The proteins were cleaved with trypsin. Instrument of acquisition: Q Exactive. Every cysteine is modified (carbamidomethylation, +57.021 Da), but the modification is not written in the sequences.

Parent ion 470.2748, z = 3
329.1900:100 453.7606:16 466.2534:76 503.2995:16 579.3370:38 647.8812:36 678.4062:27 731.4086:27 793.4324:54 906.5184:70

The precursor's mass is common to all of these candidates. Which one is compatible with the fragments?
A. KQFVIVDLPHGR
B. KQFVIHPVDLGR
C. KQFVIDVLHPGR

Answer: C
Matched b and y ion counts: 6 for A, 4 for B and 9 for C.

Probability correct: 0.99
Identified fragments: y3 (329.1900), y4 (466.2534), y8 (906.5184), y7 (793.4324), y5 (579.3370), y6 (678.4062), b6 (731.4086), y8++ (453.7606), b4 (503.2995)